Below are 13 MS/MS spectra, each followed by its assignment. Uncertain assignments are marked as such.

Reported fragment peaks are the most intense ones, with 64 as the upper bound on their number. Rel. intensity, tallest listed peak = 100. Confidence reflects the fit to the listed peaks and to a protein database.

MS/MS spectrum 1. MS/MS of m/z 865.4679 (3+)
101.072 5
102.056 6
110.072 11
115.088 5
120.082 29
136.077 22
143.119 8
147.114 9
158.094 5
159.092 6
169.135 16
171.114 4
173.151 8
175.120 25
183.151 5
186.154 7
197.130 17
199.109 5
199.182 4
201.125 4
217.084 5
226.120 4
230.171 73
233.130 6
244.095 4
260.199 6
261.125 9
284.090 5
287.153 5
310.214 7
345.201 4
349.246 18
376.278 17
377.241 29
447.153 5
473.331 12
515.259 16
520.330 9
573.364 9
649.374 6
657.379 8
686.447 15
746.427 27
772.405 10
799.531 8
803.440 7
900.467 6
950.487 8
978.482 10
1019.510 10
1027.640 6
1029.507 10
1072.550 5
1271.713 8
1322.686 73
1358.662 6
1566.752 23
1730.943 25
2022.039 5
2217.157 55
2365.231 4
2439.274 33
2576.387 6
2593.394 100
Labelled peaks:
102.056: Imm-E
120.082: Imm-F
158.094: y1-NH3
175.120: y1
230.171: whole tag
310.214: PVI internal
345.201: y7(2+)
349.246: a1
377.241: b1
573.364: b3
686.447: b4
799.531: b5
803.440: y8
1019.510: y10
1027.640: b7
1271.713: b9
1322.686: y12
1566.752: y14
2217.157: y20
2593.394: prec
Match: [TMT6plex]-FPVIIIDEDFRSENISGSGIR isolated at M+1, 99%
Molecular formula: C113[13C]4H186N29[15N]O36 | Species: Cupriavidus necator | Neutral mass: 2593.382 Da (M+1 peak)

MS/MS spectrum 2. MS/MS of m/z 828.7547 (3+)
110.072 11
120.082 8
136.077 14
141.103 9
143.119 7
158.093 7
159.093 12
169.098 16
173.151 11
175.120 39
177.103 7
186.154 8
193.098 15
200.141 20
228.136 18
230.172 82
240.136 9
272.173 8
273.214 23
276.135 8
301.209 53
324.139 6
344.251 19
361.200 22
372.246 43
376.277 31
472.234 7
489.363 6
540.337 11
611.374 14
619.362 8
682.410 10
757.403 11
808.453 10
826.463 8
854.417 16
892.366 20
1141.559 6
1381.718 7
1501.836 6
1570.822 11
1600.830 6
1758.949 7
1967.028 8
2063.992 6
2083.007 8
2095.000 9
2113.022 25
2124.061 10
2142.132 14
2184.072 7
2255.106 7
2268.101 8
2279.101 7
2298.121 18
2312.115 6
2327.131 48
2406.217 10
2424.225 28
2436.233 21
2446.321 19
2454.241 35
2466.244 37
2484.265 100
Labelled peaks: -
Match: unidentified
Neutral mass: 2483.242 Da

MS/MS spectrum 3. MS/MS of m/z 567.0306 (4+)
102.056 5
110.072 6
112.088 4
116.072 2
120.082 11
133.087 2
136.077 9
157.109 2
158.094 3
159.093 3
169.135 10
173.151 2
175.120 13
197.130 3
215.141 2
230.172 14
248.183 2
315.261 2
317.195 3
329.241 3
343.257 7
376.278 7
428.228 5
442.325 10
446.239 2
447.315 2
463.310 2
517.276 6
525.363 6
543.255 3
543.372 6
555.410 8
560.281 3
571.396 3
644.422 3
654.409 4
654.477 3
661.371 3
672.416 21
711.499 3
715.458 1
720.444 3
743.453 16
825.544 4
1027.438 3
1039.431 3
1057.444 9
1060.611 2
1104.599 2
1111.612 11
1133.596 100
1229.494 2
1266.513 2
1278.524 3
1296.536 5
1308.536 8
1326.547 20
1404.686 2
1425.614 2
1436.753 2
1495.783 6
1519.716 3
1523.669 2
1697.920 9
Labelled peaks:
102.056: Imm-E
112.088: Imm-R-NH3
157.109: y1-H2O
158.094: y1-NH3
175.120: y1
230.172: whole tag
315.261: a1
317.195: y3
343.257: b1
428.228: y4-H2O
442.325: b2
446.239: y4
525.363: b3-H2O
543.255: y5-NH3
543.372: b3
560.281: y5
644.422: a4
654.409: b4-H2O
672.416: b4
715.458: a5
743.453: b5
1229.494: y12
1308.536: y13-H2O
1326.547: y13
1425.614: y14
Match: [TMT6plex]-LVTEAPVPGDMGASINEAAR + a calcium ion in place of two protons (+37.947 Da) (site open), 90%
Species: Cupriavidus necator | Neutral mass: 2264.093 Da

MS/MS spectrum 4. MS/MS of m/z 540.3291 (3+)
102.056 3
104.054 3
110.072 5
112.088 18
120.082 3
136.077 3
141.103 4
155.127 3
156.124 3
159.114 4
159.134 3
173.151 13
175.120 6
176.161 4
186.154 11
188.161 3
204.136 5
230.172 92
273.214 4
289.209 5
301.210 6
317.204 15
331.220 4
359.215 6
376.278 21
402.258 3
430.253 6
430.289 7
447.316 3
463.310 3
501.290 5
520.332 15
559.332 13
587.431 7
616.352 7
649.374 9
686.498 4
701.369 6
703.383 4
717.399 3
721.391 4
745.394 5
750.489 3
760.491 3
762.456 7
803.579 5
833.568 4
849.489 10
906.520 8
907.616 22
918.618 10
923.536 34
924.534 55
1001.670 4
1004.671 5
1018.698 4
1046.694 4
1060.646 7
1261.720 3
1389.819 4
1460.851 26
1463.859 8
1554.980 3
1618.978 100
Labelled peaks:
102.056: Imm-E
230.172: whole tag
273.214: a1
301.210: b1
376.278: y1
402.258: a2
430.253: b2
701.369: b5
918.618: y4
1618.978: prec
Match: [TMT6plex]-AEGVDNAK[TMT6plex]K[TMT6plex], 55% / none of these, 45%
Neutral mass: 1617.965 Da

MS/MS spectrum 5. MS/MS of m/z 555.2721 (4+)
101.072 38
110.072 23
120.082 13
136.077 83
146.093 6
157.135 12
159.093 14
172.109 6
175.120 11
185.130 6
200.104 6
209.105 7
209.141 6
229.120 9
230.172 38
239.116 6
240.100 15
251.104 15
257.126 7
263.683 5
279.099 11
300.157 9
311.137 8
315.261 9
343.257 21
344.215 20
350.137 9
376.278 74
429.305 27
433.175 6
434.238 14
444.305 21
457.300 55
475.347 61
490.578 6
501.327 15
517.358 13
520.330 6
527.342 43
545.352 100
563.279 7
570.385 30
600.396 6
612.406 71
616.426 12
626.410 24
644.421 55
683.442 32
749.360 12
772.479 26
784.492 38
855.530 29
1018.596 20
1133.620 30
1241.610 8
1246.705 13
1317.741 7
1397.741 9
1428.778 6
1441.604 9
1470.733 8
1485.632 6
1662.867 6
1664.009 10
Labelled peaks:
136.077: Imm-Y
159.093: Imm-W
175.120: y1
230.172: whole tag
344.215: b2
429.305: a3
434.238: y4
457.300: b3
563.279: y5
570.385: b4
749.360: y6
1241.610: b10
1485.632: y13
Match: [TMT6plex]-GGLLYGIENGLDWETTGR, carrying a calcium ion in place of two protons (+37.947 Da) at an undetermined site, 90%
Species: Cupriavidus necator | Neutral mass: 2217.059 Da

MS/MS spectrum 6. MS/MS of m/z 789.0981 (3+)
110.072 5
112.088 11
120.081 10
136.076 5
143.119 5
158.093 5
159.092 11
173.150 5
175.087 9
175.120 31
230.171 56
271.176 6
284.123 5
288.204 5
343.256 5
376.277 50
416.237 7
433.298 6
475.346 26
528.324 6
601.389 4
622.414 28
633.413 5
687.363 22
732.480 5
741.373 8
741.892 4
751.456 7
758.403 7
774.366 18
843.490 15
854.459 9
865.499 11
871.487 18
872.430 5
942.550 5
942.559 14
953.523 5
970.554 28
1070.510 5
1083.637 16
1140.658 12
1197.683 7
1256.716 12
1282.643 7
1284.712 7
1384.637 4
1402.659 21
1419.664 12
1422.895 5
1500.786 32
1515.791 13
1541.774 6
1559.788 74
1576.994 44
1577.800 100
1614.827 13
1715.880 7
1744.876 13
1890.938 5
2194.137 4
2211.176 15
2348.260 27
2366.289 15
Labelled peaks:
112.088: Imm-R-NH3
120.081: Imm-F
230.171: whole tag
376.277: y1
416.237: b2
475.346: y2
622.414: y3
687.363: b4
741.373: b5-NH3
741.892: b13-H2O(2+)
751.456: y4
758.403: b5
843.490: a6
854.459: b6-NH3
865.499: y5
871.487: b6
872.430: b15(2+)
942.559: a7
953.523: b7-NH3
970.554: b7
1083.637: b8
1140.658: b9
1197.683: b10
1256.716: a11
1282.643: y10
1284.712: b11
1500.786: b13
1614.827: b14
1890.938: b16
Match: [TMT6plex]-ADRDAIVLGGSTDNEFVK[TMT6plex], 99%
Molecular formula: C97[13C]8H171N25[15N]2O34 | Species: Cupriavidus necator | Neutral mass: 2364.272 Da

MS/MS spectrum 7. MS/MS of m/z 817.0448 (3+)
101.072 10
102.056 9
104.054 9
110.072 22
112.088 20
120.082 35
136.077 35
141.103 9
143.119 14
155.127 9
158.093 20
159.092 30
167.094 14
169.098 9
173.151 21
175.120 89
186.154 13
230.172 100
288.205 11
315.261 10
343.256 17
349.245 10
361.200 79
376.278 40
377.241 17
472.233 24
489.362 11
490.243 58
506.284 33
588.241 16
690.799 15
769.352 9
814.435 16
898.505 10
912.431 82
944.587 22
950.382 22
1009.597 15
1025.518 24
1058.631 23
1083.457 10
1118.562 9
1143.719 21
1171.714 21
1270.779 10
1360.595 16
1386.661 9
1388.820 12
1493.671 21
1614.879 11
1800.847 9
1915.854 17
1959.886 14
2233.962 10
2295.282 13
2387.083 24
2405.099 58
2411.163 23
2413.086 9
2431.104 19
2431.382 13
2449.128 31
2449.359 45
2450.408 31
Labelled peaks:
101.072: Imm-Q
102.056: Imm-E
112.088: Imm-R-NH3
120.082: Imm-F
136.077: Imm-Y
158.093: y1-NH3
159.092: Imm-W
175.120: y1
230.172: whole tag
349.245: a1
361.200: y2
377.241: b1
472.233: y3-H2O
490.243: y3
506.284: b2
588.241: y4-NH3
769.352: y13(2+)
912.431: b5
1025.518: b6
1360.595: b9
1959.886: b15
2449.128: prec
Match: [TMT6plex]-FEYQDIPAELQATADEWR with a calcium ion in place of two protons (+37.947 Da); the site is not settled, 40% / none of these, 60%
Neutral mass: 2448.113 Da

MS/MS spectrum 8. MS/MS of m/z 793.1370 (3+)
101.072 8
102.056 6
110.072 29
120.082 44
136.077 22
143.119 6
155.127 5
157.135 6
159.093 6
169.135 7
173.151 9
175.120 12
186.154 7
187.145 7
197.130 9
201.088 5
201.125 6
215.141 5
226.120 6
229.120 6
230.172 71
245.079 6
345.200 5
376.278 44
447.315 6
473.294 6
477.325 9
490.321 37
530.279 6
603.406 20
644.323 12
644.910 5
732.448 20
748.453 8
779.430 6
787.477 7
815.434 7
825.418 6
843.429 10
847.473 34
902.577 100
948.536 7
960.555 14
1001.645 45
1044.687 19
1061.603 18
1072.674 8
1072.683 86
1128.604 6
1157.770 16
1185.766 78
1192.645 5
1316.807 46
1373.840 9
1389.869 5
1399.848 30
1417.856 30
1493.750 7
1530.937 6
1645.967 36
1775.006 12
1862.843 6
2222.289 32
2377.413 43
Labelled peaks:
102.056: Imm-E
187.145: TI-CO internal
197.130: TI-H2O internal
201.125: ID-CO internal
215.141: TI internal
229.120: ID internal
230.172: whole tag
245.079: DE internal
376.278: y1
473.294: y2-NH3
490.321: y2
603.406: y3
732.448: y4
847.473: y5
902.577: b4
960.555: y6
1001.645: b5
1044.687: a6
1061.603: y7
1072.674: b6
1157.770: a7
1185.766: b7
1192.645: y8
1316.807: b8
1389.869: a9
1399.848: b9-H2O
1417.856: b9
1530.937: b10
1645.967: b11
1775.006: b12
2377.413: prec
Match: [TMT6plex]-SLK[TMT6plex]DVALMTIDEINK[TMT6plex], 99%
Molecular formula: C97[13C]12H188N21[15N]3O31S | Neutral mass: 2376.389 Da

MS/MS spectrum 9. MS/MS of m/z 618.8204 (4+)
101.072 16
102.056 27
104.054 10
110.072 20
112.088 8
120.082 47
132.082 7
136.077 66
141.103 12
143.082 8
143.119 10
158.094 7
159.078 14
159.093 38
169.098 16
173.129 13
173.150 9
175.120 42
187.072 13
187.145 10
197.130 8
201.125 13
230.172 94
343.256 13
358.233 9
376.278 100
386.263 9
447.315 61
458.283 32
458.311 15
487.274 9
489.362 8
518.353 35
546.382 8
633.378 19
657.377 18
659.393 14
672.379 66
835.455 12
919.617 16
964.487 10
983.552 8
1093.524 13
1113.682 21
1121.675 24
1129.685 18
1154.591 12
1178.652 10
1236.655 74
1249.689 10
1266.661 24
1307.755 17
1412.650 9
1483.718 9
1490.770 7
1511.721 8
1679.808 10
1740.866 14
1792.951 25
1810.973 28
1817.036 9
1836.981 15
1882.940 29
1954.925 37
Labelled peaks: -
Match: none found
Neutral mass: 2471.252 Da

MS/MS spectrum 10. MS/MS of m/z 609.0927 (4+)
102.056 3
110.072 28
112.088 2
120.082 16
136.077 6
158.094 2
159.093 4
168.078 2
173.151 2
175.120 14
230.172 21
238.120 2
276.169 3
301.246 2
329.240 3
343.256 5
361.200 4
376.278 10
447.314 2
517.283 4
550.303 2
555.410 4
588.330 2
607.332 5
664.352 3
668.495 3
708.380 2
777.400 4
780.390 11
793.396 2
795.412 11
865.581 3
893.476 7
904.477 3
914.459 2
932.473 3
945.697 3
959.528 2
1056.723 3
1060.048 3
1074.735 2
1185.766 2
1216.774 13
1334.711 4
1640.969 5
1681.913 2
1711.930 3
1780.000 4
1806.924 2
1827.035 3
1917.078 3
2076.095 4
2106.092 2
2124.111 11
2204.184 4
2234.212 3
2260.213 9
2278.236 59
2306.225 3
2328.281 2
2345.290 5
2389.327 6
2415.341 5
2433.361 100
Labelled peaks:
102.056: Imm-E
120.082: Imm-F
230.172: whole tag
376.278: y1
517.283: b3
664.352: b4
793.396: b5
945.697: y4
1056.723: y5-H2O
1074.735: y5
1640.969: y10
1917.078: y12
2433.361: prec
Match: [TMT6plex]-GTEFENSTLEEIVK[TMT6plex]K[TMT6plex], carrying a sodium ion in place of a proton (+21.982 Da) at an undetermined site, 40% / none of these, 60%
Neutral mass: 2432.342 Da

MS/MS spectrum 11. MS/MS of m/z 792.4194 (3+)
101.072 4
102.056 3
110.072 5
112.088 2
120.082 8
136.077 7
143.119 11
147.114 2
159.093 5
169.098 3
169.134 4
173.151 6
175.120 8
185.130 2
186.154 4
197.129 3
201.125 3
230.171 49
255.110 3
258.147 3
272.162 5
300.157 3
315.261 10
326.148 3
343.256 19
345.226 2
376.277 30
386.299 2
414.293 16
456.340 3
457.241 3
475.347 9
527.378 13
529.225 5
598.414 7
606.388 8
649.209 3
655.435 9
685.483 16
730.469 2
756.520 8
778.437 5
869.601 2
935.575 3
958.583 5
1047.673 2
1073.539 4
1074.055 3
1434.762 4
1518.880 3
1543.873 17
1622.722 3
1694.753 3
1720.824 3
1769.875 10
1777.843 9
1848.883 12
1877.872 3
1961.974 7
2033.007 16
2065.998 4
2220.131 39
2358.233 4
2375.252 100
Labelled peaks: -
Match: no reliable match
Neutral mass: 2374.236 Da

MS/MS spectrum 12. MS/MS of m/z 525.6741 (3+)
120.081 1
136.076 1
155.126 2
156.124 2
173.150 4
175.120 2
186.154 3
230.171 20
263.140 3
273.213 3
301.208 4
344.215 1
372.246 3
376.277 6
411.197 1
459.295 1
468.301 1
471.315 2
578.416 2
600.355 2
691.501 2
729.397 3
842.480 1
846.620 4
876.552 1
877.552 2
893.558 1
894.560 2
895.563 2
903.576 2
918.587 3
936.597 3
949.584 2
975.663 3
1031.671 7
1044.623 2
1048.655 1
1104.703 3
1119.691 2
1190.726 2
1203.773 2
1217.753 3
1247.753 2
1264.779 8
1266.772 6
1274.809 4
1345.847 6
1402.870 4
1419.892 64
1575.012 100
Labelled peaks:
230.171: whole tag
273.213: a1
301.208: b1
372.246: b2
376.277: y1
471.315: b3
600.355: b4
729.397: b5
842.480: b6
846.620: y3
975.663: y4
1104.703: y5
1203.773: y6
1274.809: y7
1575.012: prec
Match: [TMT6plex]-AAVEELK[TMT6plex]K[TMT6plex], 90%
Molecular formula: C63[13C]12H130N13[15N]3O19 | Species: Cupriavidus necator | Neutral mass: 1574.000 Da

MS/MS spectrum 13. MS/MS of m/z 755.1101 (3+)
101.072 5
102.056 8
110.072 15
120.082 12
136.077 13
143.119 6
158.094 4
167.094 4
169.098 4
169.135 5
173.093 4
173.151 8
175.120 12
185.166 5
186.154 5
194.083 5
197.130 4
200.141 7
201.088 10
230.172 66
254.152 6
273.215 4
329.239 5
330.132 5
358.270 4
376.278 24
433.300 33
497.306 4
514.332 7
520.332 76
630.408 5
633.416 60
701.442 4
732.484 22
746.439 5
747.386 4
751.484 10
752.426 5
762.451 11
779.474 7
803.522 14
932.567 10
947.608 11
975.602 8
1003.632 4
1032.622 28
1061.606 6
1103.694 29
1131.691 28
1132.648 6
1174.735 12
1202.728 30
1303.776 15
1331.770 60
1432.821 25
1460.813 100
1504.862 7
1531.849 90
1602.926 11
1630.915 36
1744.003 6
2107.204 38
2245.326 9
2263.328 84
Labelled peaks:
101.072: Imm-Q
102.056: Imm-E
169.098: PA internal
169.135: PV-CO internal
173.093: AE-CO internal
197.130: PV internal
201.088: AE internal
230.172: whole tag
254.152: PVG internal
330.132: AEE internal
358.270: y1-H2O
376.278: y1
433.300: y2
497.306: b2-NH3
514.332: b2
520.332: y3
633.416: y4
732.484: y5
751.484: a5
762.451: b5-NH3
779.474: b5
803.522: y6
932.567: y7
947.608: a7
975.602: b7
1032.622: b8
1061.606: y8
1103.694: a9
1131.691: b9
1132.648: y9
1174.735: a10
1202.728: b10
1303.776: a11
1331.770: b11
1432.821: a12
1460.813: b12
1531.849: b13
1602.926: a14
1630.915: b14
1744.003: b15
2263.328: prec
Match: [TMT6plex]-QRPPAPVGVAEEAVISGK[TMT6plex], 99%
Molecular formula: C95[13C]8H173N25[15N]2O29 | Species: Cupriavidus necator | Neutral mass: 2262.308 Da

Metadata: Sample from Cupriavidus necator H16. Protein digestion was performed with trypsin. The data come from Q Exactive. Processing: isotope clusters collapsed and converted to charge 1; other peaks left as measured.